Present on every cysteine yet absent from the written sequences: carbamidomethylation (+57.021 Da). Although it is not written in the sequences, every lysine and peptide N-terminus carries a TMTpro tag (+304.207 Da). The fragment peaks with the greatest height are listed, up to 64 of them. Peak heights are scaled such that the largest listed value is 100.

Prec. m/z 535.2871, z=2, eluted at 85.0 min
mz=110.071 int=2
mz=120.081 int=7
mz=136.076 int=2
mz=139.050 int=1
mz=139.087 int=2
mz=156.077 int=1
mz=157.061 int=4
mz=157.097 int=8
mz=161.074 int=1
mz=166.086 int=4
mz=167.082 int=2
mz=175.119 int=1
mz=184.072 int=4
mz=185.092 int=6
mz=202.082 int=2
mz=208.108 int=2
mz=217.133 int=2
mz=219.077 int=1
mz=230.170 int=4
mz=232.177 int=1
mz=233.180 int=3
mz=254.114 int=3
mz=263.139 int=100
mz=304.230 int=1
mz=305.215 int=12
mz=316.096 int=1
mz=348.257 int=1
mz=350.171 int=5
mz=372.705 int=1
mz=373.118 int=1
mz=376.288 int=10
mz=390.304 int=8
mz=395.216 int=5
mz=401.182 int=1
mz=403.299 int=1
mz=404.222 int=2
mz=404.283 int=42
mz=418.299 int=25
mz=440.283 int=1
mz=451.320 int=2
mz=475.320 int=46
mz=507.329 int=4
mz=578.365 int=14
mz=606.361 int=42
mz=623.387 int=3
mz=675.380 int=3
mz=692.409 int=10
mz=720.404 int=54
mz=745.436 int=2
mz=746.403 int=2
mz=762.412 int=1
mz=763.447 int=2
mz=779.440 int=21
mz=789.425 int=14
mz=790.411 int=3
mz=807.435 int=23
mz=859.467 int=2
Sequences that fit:
1) LGMNSPF	99%
Modified residues: only the fixed ones | Mass error: -0.2 ppm | Intensity explained: 77% | Precursor neutral mass: 1068.560 Da | Residues whose order the peaks leave open: none
Assigned peaks: imm F 120.081 | int(SP-CO) 157.097 | y1 166.086 | int(SP-H2O) 167.082 | int(NS-H2O) 184.072 | int(SP) 185.092 | int(NS) 202.082 | y2 263.139 | tag ion 305.215 | y3 350.171 | a1 390.304 | b1 418.299 | b2 475.320 | a3 578.365 | b3 606.361 | a4 692.409 | b4 720.404 | a5 779.440 | b5-H2O 789.425 | b5-NH3 790.411 | b5 807.435

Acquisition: The sample comes from Rattus norvegicus. Recorded for this sample: material: hippocampus; time: aged (70 weeks old at start); tmt mix: ethanol gavage and water gavage rats; fraction: 10. Digest: trypsin. The peptides were measured on Q Exactive HF.